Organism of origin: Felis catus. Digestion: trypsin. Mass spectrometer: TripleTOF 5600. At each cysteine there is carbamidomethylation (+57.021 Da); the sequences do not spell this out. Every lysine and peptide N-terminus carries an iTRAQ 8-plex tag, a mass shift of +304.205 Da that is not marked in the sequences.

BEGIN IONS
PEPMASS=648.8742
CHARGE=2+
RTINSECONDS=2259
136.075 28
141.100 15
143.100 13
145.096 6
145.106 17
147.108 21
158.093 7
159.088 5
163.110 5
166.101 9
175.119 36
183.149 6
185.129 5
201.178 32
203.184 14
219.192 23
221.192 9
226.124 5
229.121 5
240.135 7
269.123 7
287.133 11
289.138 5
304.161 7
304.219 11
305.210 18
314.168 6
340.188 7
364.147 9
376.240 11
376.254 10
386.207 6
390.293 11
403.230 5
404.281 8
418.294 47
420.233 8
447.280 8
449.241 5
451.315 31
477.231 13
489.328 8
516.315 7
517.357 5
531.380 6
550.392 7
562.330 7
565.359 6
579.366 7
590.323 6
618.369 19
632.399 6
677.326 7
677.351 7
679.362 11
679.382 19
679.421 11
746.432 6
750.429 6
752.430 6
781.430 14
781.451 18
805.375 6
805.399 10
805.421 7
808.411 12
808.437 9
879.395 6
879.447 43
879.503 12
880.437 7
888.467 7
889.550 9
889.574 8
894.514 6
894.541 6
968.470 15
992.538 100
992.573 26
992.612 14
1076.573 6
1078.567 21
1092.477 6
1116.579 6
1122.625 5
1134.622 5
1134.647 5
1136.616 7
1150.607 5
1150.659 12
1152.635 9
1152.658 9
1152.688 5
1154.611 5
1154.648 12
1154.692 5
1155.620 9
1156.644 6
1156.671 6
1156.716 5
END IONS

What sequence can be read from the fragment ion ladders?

Precursor m/z 648.8742, charge 2+, neutral mass 1295.734 Da.

In the y series, reading runs from the C-terminus and begins at water plus a proton (19.018):
y1 175.119: +156.101 = R
y2 304.161: +129.042 = E
y3 403.230: +99.069 = V
y4 516.315: +113.085 = L/I
y5 679.382: +163.067 = Y
y6 808.411: +129.029 = E
y7 879.447: +71.036 = A
From: last y ion; to: whole peptide (MH+); difference: 417.29 = L/I with the terminal +304.21

b ladder, read from the N-terminal end, beginning with a proton (1.007):
b1 418.294: +417.287 = L/I with the terminal +304.21
b2 489.328: +71.034 = A
b3 618.369: +129.041 = E
b4 781.430: +163.061 = Y
b5 894.514: +113.084 = L/I
b7 1122.625: +228.111 = a gap that fits D + L/I, or E + V, or M + P (order open)
Spacing between the final b ion and MH+ minus water: 156.11 = R

The spectrum is assigned to LAEYLVER, calculated mass 1295.739 Da. The ladders do not distinguish L from I.

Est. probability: 0.99
Fragment matches:
mz,ion
136.075,Imm-Y
158.093,y1-NH3
175.119,y1
287.133,y2-NH3
304.161,y2
305.210,cleaved tag
340.188,y5^2+
364.147,int AEY
386.207,y3-NH3
390.293,a1
403.230,y3
418.294,b1
477.231,int AEYL
489.328,b2
516.315,y4
618.369,b3
679.382,y5
781.430,b4
808.411,y6
879.447,y7
894.514,b5
1122.625,b7